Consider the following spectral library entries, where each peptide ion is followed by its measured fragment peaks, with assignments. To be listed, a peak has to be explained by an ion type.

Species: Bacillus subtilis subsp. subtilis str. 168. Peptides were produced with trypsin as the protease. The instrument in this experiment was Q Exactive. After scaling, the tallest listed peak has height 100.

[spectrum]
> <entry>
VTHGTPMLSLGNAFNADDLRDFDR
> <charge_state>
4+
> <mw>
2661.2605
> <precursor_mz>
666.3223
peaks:
110.072 11 imm. H
120.081 17 imm. F
143.118 27 internal LG-CO
158.093 8 y1-NH3
171.113 17 internal LG
172.072 9 internal GN
173.129 54 a2
175.119 61 y1
183.114 5 b2-H2O
186.089 5 internal NA
201.106 4 internal PM-CO
201.124 23 b2
229.101 7 internal PM
239.114 6 internal TH
243.109 9 internal GNA
285.156 5 internal LGN
437.214 22 y3
453.729 5 b9-H2O++
468.729 11 y7++
478.243 5 b5-H2O
496.251 30 b5
561.763 6 y9++
692.312 23 y11++
724.349 31 b7
804.857 8 y14-NH3++
821.421 21 y6
837.429 13 b8
869.910 12 y15++
906.449 39 b9-H2O
913.426 10 y16++
924.464 14 b9
1236.563 14 y10
1454.664 18 y12
1568.720 26 y13
1625.732 100 y14
Confidence: confident, 99%

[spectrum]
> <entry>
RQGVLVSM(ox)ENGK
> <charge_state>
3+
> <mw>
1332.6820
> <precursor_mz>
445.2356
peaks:
102.055 29 imm. E
129.102 21 y1-H2O
130.087 5 y1-NH3
147.112 8 y1
187.107 5 y2-NH3
204.134 8 y2
309.148 5 y6-CH4SO++
318.178 12 y3
341.146 4 y6++
342.188 21 b3
413.263 29 a4
429.210 8 y4-H2O
430.199 4 y4-NH3
441.257 77 b4
447.218 13 y4
526.345 37 a5
530.257 9 y5-CH4SO
554.341 100 b5
594.257 8 y5
617.289 27 y6-CH4SO
625.418 4 a6
653.407 5 b6
681.289 44 y6
780.360 7 y7
Confidence: confident, 99%